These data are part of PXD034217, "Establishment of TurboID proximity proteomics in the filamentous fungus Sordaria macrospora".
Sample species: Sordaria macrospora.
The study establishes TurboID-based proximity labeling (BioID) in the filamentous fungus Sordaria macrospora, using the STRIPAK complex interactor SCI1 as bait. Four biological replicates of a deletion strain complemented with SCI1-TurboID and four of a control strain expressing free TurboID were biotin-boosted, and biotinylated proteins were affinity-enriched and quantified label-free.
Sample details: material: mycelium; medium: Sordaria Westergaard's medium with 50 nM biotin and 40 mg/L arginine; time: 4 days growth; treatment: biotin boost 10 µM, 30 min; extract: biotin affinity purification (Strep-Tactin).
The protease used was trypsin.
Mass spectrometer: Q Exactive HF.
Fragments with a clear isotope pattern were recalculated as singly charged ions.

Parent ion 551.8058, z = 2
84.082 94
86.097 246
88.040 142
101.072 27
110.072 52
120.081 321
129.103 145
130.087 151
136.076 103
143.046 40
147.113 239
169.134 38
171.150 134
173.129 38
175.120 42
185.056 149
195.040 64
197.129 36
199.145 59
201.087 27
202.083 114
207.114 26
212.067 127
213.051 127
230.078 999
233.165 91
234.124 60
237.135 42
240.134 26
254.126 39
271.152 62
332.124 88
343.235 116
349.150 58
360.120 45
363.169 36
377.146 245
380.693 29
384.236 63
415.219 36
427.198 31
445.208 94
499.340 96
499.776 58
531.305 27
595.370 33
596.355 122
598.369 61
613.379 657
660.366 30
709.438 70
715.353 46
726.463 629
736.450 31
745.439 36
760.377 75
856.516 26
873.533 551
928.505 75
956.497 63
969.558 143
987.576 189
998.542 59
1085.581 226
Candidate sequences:
- DNFINRPVK - 0.99
Molecular formula: C49H79N15O14 | Calculated monoisotopic mass: 1101.5931 Da | Mass error: +3.6 ppm | Matched intensity: 74% | Bonds covered: 7 of 8 | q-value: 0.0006 | From protein: Bifunctional ligase/repressor BirA (birA, P06709) | Location: 269-277 | Protein's organism: Escherichia coli | Specificity: one end was not made by the enzyme | Residues whose order the peaks leave open: P7-V8
What each peak is:
84.082 94 imm(K-NH3)
86.097 246 imm(L/I)
88.040 142 a1
101.072 27 unassigned
110.072 52 unassigned
120.081 321 imm(F)
129.103 145 y1-H2O
130.087 151 y1-NH3
136.076 103 unassigned
143.046 40 unassigned
147.113 239 y1
169.134 38 int. PV-CO
171.150 134 unassigned
173.129 38 unassigned
175.120 42 unassigned
185.056 149 unassigned
195.040 64 unassigned
197.129 36 int. PV
199.145 59 unassigned
201.087 27 unassigned
202.083 114 a2
207.114 26 unassigned
212.067 127 b2-H2O
213.051 127 b2-NH3
230.078 999 b2
233.165 91 unassigned
234.124 60 unassigned
237.135 42 unassigned
240.134 26 unassigned
254.126 39 unassigned
271.152 62 int. NR
332.124 88 unassigned
343.235 116 y3
349.150 58 a3
360.120 45 b3-NH3
363.169 36 unassigned
377.146 245 b3
380.693 29 b6²⁺
384.236 63 int. INR
415.219 36 unassigned
427.198 31 unassigned
445.208 94 unassigned
499.340 96 y4
499.776 58 unassigned
531.305 27 int. FINR
595.370 33 unassigned
596.355 122 y5-NH3
598.369 61 unassigned
613.379 657 y5
660.366 30 unassigned
709.438 70 y6-NH3
715.353 46 unassigned
726.463 629 y6
736.450 31 unassigned
745.439 36 unassigned
760.377 75 b6
856.516 26 unassigned
873.533 551 y7
928.505 75 a8
956.497 63 b8
969.558 143 unassigned
987.576 189 y8
998.542 59 unassigned
1085.581 226 unassigned